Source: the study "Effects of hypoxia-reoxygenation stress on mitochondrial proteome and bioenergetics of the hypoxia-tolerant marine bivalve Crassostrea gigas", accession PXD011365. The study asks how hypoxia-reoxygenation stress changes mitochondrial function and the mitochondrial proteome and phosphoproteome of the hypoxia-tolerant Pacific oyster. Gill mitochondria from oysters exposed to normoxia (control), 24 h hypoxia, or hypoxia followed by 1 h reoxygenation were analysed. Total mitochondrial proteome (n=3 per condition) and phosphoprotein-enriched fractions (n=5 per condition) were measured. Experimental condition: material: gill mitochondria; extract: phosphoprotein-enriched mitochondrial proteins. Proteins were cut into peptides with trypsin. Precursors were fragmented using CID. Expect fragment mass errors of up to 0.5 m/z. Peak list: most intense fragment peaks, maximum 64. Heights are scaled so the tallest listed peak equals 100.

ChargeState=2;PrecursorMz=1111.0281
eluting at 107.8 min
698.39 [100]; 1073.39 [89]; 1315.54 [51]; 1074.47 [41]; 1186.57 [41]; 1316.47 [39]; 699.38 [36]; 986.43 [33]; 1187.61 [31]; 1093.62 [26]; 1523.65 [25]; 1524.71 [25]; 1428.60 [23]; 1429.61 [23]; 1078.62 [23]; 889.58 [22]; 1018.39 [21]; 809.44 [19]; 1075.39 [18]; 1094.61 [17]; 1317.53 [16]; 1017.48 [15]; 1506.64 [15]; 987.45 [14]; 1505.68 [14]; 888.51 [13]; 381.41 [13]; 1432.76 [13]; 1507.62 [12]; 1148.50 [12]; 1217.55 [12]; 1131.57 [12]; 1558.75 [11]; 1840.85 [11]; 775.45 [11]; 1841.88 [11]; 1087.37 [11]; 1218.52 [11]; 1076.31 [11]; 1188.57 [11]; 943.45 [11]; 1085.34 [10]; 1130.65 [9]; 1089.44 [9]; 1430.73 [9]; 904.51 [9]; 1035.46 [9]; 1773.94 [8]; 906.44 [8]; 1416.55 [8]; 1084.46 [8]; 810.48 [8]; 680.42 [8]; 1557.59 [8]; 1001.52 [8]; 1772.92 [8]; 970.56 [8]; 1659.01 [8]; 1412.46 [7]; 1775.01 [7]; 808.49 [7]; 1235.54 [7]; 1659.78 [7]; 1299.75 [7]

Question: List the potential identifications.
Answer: YTALNTEIELSC(+57.02)QPGYSFK
Est. probability: 0.99

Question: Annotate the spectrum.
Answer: {"y6": 698.39, "y6 M+1": 699.38, "b7-H2O": 775.45, "y7-H2O": 808.49, "b8-H2O": 888.51, "b8": 906.44, "y16++": 943.45, "y8": 986.43, "y8 M+1": 987.45, "b9-H2O": 1017.48, "b9-NH3": 1018.39, "b9": 1035.46, "y9": 1073.39, "y9 M+1": 1074.47, "b10-NH3": 1131.57, "b10": 1148.50, "y10": 1186.57, "y10 M+1": 1187.61, "b11-H2O": 1217.55, "b11": 1235.54, "y11": 1315.54, "y11 M+1": 1316.47, "y12": 1428.60, "y12 M+1": 1429.61, "b13-H2O": 1505.68, "b13-NH3": 1506.64, "b13-NH3 M+1": 1507.62, "b13": 1523.65, "b13 M+1": 1524.71, "y13": 1557.59, "y15": 1772.92, "y15 M+1": 1773.94, "b16": 1840.85, "b16 M+1": 1841.88}

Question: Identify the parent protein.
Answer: Sushi, von Willebrand factor type A, EGF and pentraxin domain-containing protein 1 (A0A8W8JQB4), residues 575 to 593; the same sequence is also encoded elsewhere (other genes: 1).

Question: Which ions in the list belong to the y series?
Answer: y6, y8, y9, y10, y11, y12, y13, y15 and y16.

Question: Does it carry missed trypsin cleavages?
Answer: Missed sites: 0.